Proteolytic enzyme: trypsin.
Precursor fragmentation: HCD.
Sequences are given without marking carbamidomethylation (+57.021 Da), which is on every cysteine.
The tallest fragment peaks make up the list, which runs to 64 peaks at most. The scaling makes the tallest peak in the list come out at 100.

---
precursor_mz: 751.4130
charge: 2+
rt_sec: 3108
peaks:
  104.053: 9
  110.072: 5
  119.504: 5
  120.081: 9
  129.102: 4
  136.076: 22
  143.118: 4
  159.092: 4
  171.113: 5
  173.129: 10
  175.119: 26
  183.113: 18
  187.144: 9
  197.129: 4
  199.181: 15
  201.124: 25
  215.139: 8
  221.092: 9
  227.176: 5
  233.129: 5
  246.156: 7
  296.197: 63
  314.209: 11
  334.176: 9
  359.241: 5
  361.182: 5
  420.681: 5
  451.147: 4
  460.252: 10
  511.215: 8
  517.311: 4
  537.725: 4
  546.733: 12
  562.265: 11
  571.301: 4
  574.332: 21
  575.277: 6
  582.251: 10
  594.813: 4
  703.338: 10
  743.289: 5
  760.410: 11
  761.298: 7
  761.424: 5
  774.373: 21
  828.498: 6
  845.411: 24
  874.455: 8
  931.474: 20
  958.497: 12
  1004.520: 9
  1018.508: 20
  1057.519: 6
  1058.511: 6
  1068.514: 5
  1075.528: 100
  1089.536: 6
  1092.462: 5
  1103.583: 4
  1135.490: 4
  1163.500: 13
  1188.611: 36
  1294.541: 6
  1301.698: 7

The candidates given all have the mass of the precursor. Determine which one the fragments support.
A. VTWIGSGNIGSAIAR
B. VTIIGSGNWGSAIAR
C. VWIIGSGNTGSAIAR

B

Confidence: high, 99%
Ions assigned: y11 1075.528 | b3-H2O 296.197 | y12 1188.611 | y1 175.119 | b2 201.124 | y6 574.332 | y9 931.474 | y10 1018.508 | b2-H2O 183.113 | int. II-CO 199.181 | y7 760.410 | b3 314.209 | a2 173.129 | int. TI-CO 187.144 | int. TI 215.139 | y8 874.455 | y2 246.156 | y13 1301.698 | y11-NH3 1058.511 | y11-H2O 1057.519 | int. II 227.176 | int. IG 171.113 | y3 359.241 | y12(2+) 594.813 | int. IG-CO 143.118 | int. TI-H2O 197.129 | y5 517.311 | immonium W 159.092
Probable second peptide in the scan: ADRDESSPYAAMLAAQDVADR, charge 3, m/z 751.35; its peaks: y3 361.182 | y4 460.252 | y5 575.277 | y6 703.338 | y7 774.373 | y8 845.411 | y9 958.497 | y10 1089.536 | b10 1092.462 | b11 1163.500 | b12 1294.541